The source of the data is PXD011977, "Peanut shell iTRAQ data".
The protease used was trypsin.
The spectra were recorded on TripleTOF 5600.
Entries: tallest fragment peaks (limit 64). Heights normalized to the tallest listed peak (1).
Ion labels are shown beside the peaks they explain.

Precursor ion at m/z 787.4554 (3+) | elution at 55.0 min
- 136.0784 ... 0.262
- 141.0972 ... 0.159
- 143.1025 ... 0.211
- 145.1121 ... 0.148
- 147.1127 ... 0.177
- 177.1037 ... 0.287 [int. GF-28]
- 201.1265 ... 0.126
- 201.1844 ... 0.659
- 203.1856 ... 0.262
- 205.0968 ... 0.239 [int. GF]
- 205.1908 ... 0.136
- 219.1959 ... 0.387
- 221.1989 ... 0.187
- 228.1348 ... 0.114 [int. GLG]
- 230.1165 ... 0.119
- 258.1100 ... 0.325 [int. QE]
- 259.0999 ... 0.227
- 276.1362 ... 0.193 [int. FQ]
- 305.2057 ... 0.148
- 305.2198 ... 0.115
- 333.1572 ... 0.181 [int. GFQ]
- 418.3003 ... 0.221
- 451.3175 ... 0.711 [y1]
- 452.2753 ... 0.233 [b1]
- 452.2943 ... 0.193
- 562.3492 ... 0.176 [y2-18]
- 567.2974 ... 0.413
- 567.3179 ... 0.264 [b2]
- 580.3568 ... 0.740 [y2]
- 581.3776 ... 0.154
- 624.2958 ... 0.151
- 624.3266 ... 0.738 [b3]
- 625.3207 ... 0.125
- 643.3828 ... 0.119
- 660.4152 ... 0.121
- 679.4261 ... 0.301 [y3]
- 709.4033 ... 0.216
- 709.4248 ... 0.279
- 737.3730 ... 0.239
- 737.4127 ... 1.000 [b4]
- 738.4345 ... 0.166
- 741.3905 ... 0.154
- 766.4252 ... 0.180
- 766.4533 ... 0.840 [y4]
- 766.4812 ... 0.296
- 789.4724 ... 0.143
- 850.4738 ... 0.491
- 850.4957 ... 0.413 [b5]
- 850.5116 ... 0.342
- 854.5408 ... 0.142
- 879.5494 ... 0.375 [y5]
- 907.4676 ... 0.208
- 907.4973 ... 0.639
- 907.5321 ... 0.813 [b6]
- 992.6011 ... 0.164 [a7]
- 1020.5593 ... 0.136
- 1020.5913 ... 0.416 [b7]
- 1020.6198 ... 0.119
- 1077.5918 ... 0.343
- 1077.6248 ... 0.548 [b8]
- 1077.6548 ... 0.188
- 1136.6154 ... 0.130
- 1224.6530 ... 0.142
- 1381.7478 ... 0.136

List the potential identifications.
[+304.2054]-FDGILGLGFQEISVEK[+304.2054]
How sure: 99%

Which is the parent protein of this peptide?
Aspartic proteinase (Ahy_B06g080879, A0A444YJE1), residues 200 to 215; the same sequence is also encoded elsewhere (other genes: 1).

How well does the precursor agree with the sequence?
The deviation from the calculated m/z of 787.4489 is +8.3 ppm.

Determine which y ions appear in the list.
y1, y2, y3, y4 and y5.

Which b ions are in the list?
b1, b2, b3, b4, b5, b6, b7 and b8.